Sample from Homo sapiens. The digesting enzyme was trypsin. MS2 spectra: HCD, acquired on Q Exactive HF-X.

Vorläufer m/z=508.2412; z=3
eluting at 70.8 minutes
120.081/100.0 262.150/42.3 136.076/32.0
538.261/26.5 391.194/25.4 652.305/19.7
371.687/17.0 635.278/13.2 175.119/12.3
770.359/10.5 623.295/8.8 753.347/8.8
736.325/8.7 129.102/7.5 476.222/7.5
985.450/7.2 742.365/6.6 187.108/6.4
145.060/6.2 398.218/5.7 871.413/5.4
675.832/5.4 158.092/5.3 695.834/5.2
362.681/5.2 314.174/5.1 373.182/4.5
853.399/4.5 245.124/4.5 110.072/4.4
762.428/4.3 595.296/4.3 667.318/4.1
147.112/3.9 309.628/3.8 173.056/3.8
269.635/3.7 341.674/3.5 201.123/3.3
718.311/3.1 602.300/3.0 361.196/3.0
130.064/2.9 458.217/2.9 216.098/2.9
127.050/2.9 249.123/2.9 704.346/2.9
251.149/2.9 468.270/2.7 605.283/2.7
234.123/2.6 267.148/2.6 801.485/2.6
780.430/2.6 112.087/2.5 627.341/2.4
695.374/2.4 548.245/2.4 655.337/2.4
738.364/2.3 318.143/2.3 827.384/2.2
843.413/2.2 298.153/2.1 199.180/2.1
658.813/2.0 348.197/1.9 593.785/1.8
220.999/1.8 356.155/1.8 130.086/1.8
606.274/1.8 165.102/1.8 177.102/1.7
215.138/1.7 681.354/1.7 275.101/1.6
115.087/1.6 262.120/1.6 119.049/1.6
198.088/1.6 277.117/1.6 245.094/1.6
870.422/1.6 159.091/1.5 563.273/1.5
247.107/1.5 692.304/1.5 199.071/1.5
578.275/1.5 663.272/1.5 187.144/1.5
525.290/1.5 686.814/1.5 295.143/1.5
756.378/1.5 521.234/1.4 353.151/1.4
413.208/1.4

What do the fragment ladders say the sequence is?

Precursor m/z = 508.2412, charge = 3+, neutral mass = 1521.702 Da.

y ladder from the C-terminus, baseline water + proton = 19.018:
y1 175.119: +156.101 = R
y2 262.150: +87.031 = S
y3 391.194: +129.044 = E
y4 538.261: +147.067 = F
y5 652.305: +114.044 = N
y6 753.347: +101.042 = T
What remains between the final y ion and the whole peptide (MH+)? 769.36 = an open gap

In the b series, reading runs from the N-terminus and begins at a proton (1.007):
b2 173.056: +172.049 = a gap (could be D + G, in either order)
b4 476.222: +303.166 = a gap (could be F + R, in either order)
b5 623.295: +147.073 = F
b6 770.359: +147.064 = F
b7 871.413: +101.054 = T
b8 985.450: +114.037 = N

That gives (172.049 Da)(303.166 Da)FFTNFESR; these steps do not settle the rest.

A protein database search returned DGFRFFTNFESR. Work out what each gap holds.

DG accounts for the 172.049 gap (calc. 172.048).
FR accounts for the 303.166 gap (calc. 303.170).
Calculated mass 1521.700 Da; observed 1521.702 Da.

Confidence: 99%
Fragment ions: 112.09 [imm(R-NH3)], 120.08 [imm(F)], 145.06 [a2], 158.09 [y1-NH3], 173.06 [b2], 175.12 [y1], 198.09 [internal TN-H2O], 216.10 [internal TN], 234.12 [internal NF-CO], 245.12 [y2-NH3], 249.12 [internal FT], 262.12 [internal NF], 262.15 [y2], 267.15 [internal FF-CO], 269.64 [y4(2+)], 277.12 [internal FE], 295.14 [internal FF], 318.14 [y5-NH3(2+)], 361.20 [internal GFR], 373.18 [y3-H2O], 391.19 [y3], 458.22 [b4-H2O], 476.22 [b4], 521.23 [y4-NH3], 538.26 [y4], 593.79 [y9-NH3(2+)], 595.30 [a5], 602.30 [y9(2+)], 605.28 [b5-H2O], 606.27 [b5-NH3], 623.30 [b5], 635.28 [y5-NH3], 652.31 [y5], 667.32 [y10-NH3(2+)], 675.83 [y10(2+)], 695.83 [y11-NH3(2+)], 704.35 [y11(2+)], 736.33 [y6-NH3], 742.37 [a6], 753.35 [y6], 770.36 [b6], 843.41 [a7], 853.40 [b7-H2O], 871.41 [b7], 985.45 [b8]